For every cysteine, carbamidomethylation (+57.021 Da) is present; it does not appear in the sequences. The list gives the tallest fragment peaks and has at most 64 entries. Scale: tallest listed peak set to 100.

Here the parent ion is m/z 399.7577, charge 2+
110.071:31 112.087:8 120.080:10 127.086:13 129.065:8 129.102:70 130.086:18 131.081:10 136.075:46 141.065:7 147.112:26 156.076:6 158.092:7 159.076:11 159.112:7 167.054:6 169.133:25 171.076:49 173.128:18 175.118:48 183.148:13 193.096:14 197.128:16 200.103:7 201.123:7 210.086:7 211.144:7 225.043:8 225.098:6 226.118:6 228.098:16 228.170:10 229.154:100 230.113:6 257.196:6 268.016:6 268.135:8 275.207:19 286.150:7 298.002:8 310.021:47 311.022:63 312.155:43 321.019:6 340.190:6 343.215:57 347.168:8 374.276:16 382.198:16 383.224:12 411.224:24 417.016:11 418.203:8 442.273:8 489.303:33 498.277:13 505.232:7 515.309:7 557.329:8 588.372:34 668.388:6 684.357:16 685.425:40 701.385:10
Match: IPVDVKK, 0.99
Mods: none | Chemical formula: C37H67N9O10 | Monoisotopic mass: 797.5011 Da | Share of listed intensity explained: 34% | Cleavages seen: 6 of 6 | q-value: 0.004 | Measured neutral mass: 797.501 Da
Annotated peaks:
| m/z | ion |
|---|---|
| 129.102 | y1-H2O |
| 130.086 | y1-NH3 |
| 147.112 | y1 |
| 183.148 | a2 |
| 211.144 | b2 |
| 257.196 | y2-H2O |
| 275.207 | y2 |
| 312.155 | internal PVD |
| 343.215 | y6++ |
| 374.276 | y3 |
| 411.224 | internal PVDV |
| 489.303 | y4 |
| 588.372 | y5 |
| 668.388 | y6-NH3 |
| 685.425 | y6 |

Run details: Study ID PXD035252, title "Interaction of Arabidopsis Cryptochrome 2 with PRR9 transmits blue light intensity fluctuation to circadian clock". Biological source: Arabidopsis thaliana. Conditions of this sample: genotype: PRR9:PRR9-GFP transgenic; material: seedlings; treatment: blue light 40 µmol m-2 s-1; time: 5 h blue light from ZT0 (ZT5); medium: MS medium with 3% sucrose; extract: GFP-Trap immunoprecipitation of PRR9-GFP, on-bead trypsin digest. Digestion protease: trypsin. Precursors were fragmented using HCD; instrument: Orbitrap Fusion Lumos.